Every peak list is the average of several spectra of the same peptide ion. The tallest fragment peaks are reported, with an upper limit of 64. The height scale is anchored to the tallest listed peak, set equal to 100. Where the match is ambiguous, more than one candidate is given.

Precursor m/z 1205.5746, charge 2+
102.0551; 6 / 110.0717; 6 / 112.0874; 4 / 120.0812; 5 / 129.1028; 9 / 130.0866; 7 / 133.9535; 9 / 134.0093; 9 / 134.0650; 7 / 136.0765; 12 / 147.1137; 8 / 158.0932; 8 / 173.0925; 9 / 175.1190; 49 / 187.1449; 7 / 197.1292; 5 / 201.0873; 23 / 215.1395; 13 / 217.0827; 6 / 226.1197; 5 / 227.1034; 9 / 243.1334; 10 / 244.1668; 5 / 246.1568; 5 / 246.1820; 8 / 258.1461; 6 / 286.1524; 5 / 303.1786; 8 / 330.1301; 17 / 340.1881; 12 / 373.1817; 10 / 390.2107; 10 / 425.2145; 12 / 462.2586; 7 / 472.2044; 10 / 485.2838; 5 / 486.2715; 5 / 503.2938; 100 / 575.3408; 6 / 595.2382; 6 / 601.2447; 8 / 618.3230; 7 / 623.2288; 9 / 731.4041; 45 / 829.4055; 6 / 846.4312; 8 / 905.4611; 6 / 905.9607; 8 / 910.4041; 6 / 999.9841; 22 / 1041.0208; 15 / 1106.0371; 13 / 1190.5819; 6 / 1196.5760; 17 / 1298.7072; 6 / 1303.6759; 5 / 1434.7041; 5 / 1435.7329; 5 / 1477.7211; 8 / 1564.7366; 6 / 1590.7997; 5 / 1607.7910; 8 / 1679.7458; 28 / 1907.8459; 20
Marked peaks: imm(E) = 102.0551; imm(R-NH3) = 112.0874; y1-NH3 = 158.0932; a2 = 173.0925; y1 = 175.1190; b2 = 201.0873; y2 = 246.1568; internal-LSG = 258.1461; y3-NH3 = 286.1524; y3 = 303.1786; b3 = 330.1301; y4-NH3 = 373.1817; y4 = 390.2107; b5 = 472.2044; y5-H2O = 485.2838; y5-NH3 = 486.2715; y5 = 503.2938; b6 = 601.2447; y6 = 618.3230; y7 = 731.4041; y8-NH3 = 829.4055; y8 = 846.4312; y17++ = 905.4611; y17++ isotope = 905.9607; y20++ = 1041.0208; precursor-H2O++ = 1196.5760; y14-NH3 = 1477.7211; b15 = 1564.7366; y15-NH3 = 1590.7997; b16 = 1679.7458; b18 = 1907.8459
Shortlist:
1) AEEAAEMAISSPLLEDIDLSGAR with a sodium ion in place of a proton (+21.982 Da) (unlocalised) (prob. 99%)
Protein: Cell division protein FtsZ (ftsZ, P0A9A6) | Protein positions: 236-258 | Taxon: Escherichia coli

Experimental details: The sample was prepared from Escherichia coli. Peptides were fragmented with HCD.